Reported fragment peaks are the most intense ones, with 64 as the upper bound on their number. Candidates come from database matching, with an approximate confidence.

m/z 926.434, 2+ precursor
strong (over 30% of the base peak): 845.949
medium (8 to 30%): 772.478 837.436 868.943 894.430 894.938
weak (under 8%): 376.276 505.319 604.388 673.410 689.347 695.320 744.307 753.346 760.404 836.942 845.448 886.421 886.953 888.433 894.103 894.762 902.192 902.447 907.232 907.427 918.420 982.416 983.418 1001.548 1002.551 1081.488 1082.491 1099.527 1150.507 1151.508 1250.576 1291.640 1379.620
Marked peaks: y(1) +K(+229.16) 376.28, y(2) +E 505.32, y(3) +V 604.39, y(7) 1099.53, b(4) 753.35, b(6) +ND 982.42, b(7) +V 1081.49, y(4)-H3PO4 673.41, y(5)-H3PO4 772.48, y(7)-H3PO4 1001.55, y(7)-NH3 1082.49, b(4)-CH4SO 689.35, b(6)-CH4SO 918.42, b(8)-H3PO4 1150.51, y(7)-H3PO4 isotope 1002.55
Putative peptide: (+229.16)-NM(+15.99)FDNDVS(+79.97)VEK(+229.16)
Confidence in the match: 90%
PTMs: a TMT 6/10/11-plex tag on the N-terminus, oxidation on M2, phosphorylation on S8 and a TMT 6/10/11-plex tag on K11
Molecular formula: C70[13C]8H125N16[15N]2O29PS
Matched intensity: 18%
Backbone bonds with an ion: 6 of 10
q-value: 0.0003
Protein: Myosin E, putative (PF3D7_0613900, C6KSY1)
Location: 1589-1599
Observed mass: 1850.853 Da
Residues the ladder does not order: N1-D4, N5-D6

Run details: The sample derives from Plasmodium falciparum 3D7. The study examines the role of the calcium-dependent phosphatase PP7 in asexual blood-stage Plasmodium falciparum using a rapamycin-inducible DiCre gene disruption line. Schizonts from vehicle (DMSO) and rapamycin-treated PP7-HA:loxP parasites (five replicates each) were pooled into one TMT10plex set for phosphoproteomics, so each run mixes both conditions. Sample conditions: strain: 3D7 DiCre PP7-HA:loxP; material: schizonts (saponin-lysed parasite pellet); medium: RPMI 1640 with Albumax II in human erythrocytes; extract: SMOAC phosphopeptide enrichment, basic reversed-phase fractionation; tmt channels: vehicle (DMSO) vs rapamycin-induced PP7 disruption, 5 each; fraction: fraction 4. The peptides come from proteins digested with trypsin. Acquired on Orbitrap Eclipse with CID.